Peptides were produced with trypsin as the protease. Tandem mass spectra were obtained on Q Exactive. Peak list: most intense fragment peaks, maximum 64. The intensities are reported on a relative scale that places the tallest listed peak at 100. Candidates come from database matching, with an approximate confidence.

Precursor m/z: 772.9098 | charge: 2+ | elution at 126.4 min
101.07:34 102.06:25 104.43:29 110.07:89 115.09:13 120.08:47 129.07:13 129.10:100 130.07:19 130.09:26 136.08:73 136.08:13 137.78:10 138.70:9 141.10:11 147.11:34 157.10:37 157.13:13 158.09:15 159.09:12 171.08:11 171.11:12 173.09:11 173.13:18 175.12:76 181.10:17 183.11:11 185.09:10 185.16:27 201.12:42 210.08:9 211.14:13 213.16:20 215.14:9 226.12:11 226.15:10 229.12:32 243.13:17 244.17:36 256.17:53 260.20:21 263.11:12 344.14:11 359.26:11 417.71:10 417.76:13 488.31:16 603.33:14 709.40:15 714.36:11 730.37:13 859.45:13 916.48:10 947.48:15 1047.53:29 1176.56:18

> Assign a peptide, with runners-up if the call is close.
  GVVIETSGAQDEVLK (0.99)

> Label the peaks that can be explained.
imm Q	101.07
imm E	102.06
a2	129.10
y1-NH3	130.09
y1	147.11
b2	157.10
b3	256.17
y2	260.20
int(DEV)	344.14
y3	359.26
y4	488.31
y5	603.33
y6-NH3	714.36
y8	859.45
y10	1047.53
y11	1176.56

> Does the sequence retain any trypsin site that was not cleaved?
None.

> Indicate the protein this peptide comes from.
Diaminobutyrate--2-oxoglutarate transaminase (ectB, Q7WHI8), residues 377 to 391.

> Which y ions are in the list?
y1, y2, y3, y4, y5, y8, y10 and y11.

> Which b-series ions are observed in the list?
b2 and b3.